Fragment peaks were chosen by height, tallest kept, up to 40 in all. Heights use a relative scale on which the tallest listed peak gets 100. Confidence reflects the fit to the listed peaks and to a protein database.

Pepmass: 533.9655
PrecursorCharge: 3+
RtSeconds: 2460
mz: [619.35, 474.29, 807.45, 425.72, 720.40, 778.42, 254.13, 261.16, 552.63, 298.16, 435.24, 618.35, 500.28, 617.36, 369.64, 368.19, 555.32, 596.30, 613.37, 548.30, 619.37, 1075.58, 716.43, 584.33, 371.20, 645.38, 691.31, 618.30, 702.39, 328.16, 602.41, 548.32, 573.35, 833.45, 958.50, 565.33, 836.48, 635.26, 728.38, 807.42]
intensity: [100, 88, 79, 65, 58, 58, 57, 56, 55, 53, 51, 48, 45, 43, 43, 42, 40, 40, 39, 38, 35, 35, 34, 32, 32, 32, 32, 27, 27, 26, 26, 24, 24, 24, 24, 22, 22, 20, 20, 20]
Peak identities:
| m/z | ion |
|---|---|
| 435.24 | y3 +YPR |
| 548.32 | y4 +L |
| 619.35 | y5 +A |
| 720.40 | y6 +T |
| 807.45 | y7 +S |
| 702.39 | y6-H2O |
| 500.28 | y9-H2O++ |
Best match: AAQAAIGPISTALYPR (90%)
Precursor error: -2.1 ppm; Matched intensity: 24%; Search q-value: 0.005; From protein: Oligosaccharide translocase/flippase (CCNA_00467, A0A0H3C5Y2); Position in protein: 255-270; Protein's organism: Caulobacter vibrioides; Precursor neutral mass: 1598.875 Da; Order taken from the database: A1-I9, Y14-R16

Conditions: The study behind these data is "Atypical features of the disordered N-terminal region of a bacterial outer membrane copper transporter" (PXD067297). In terms of species, the sample is from Caulobacter vibrioides NA1000. Sample details: strain: NA1000; medium: PYE. Proteolysis: trypsin. Acquisition was done on timsTOF Pro.